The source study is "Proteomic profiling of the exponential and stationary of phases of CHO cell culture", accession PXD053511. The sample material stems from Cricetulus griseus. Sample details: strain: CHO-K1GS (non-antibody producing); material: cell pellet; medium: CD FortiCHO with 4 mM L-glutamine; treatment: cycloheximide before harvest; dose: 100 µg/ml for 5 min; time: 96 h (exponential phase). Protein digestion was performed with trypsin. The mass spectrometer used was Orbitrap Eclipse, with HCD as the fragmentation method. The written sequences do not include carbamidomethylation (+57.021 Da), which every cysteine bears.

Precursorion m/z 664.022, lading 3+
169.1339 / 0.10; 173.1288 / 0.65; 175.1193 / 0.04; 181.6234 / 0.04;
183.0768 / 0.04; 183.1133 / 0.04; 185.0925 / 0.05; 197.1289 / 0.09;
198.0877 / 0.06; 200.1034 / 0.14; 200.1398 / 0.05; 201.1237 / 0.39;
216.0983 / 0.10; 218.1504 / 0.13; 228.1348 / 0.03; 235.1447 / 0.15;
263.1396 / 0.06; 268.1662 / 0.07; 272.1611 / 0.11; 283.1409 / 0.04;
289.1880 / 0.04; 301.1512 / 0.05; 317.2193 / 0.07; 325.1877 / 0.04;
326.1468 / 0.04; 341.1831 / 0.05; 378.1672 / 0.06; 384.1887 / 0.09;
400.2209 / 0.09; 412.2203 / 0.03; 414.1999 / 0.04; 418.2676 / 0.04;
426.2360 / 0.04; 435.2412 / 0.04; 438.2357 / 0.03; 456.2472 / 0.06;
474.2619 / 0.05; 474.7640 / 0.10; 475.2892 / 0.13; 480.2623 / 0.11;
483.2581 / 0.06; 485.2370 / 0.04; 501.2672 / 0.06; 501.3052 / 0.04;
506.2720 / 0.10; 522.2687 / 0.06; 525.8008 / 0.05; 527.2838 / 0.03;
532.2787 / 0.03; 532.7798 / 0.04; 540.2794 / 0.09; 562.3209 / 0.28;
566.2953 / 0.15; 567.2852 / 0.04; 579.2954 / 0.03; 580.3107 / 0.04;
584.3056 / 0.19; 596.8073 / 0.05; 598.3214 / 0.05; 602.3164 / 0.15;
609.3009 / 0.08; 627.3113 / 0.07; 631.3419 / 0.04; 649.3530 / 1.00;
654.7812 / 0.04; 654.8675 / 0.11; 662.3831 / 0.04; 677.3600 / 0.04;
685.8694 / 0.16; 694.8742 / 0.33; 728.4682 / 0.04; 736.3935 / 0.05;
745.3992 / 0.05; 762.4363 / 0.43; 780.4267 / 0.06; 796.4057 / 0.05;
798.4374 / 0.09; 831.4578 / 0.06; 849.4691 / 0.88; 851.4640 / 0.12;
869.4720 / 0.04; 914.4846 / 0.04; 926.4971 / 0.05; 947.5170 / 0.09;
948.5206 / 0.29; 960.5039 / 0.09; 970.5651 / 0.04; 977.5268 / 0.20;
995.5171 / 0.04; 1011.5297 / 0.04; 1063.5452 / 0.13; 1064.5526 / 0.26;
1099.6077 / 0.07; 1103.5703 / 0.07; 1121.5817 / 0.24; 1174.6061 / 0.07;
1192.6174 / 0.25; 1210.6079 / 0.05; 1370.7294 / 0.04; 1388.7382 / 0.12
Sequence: SIAQTTPVAGSQSLSSGTVAK
Estimated confidence: very strong, 99%
Mods: none
Theoretical neutral mass: 1989.0378 Da
Matched intensity: 74%
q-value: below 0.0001
Measured neutral mass: 1989.044 Da
Residues the ladder does not order: S1-I2, P7-V8, A20-K21
Ions assigned:
169.1339  PV-CO internal
173.1288  a2
183.1133  b2-H2O
197.1289  PV internal
198.0877  SQ-H2O internal
200.1034  AQ internal
200.1398  y2-H2O
201.1237  b2
216.0983  SQ internal
218.1504  y2
228.1348  VAG internal
268.1662  PVA internal
272.1611  b3
283.1409  AQT-H2O internal
301.1512  AQT internal
317.2193  y3
325.1877  PVAG internal
400.2209  b4
412.2203  PVAGS internal
418.2676  y4
475.2892  y5
480.2623  y10-H2O 2+
483.2581  b5-H2O
501.2672  b5
532.7798  y11 2+
540.2794  PVAGSQ internal
562.3209  y6
584.3056  b6-H2O
596.8073  y13 2+
602.3164  b6
631.3419  y7-H2O
649.3530  y7
685.8694  y15-H2O 2+
694.8742  y15 2+
736.3935  y16-H2O 2+
745.3992  y16 2+
762.4363  y8
780.4267  b8-H2O
798.4374  b8
831.4578  y9-H2O
849.4691  y9
851.4640  b9-H2O
869.4720  b9
926.4971  b10
960.5039  y10-NH3
977.5268  y10
995.5171  b11-H2O
1064.5526  y11
1103.5703  y12-H2O
1121.5817  y12
1174.6061  y13-H2O
1192.6174  y13
1210.6079  b13-H2O
1370.7294  y15-H2O
1388.7382  y15